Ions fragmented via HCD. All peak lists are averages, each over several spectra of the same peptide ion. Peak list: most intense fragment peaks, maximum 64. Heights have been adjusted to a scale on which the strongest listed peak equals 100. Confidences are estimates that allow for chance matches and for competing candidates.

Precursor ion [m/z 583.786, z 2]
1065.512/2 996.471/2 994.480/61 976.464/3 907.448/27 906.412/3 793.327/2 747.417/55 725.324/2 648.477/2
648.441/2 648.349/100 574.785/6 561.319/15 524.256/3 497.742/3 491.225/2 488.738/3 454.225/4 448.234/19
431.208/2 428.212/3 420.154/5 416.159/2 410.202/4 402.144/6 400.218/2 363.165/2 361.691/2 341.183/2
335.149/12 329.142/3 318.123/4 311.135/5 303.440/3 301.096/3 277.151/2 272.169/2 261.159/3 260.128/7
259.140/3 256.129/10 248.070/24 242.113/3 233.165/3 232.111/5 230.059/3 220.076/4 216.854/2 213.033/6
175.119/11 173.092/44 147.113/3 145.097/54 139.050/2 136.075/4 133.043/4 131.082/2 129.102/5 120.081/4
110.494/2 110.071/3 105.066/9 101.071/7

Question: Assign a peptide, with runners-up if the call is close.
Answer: TASC(+57.02)VSLLC(+57.02)R
How sure: near certain

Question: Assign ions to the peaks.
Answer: {"Imm-C(cam)": 133.043, "a2": 145.097, "b2": 173.092, "y1": 175.119, "internal SC(+57.02)-CO": 220.076, "internal SC(+57.02)-H2O": 230.059, "b3-H2O": 242.113, "internal SC(+57.02)": 248.070, "b3": 260.128, "y2-NH3": 318.123, "y2": 335.149, "b4-H2O": 402.144, "b4": 420.154, "y3-NH3": 431.208, "y3": 448.234, "y7++": 454.225, "y8-H2O++": 488.738, "y8++": 497.742, "y9-H2O++": 524.256, "y4": 561.319, "p-H2O++": 574.785, "y5": 648.349, "y6": 747.417, "y7": 907.448, "y8-H2O": 976.464, "y8": 994.480, "y9": 1065.512}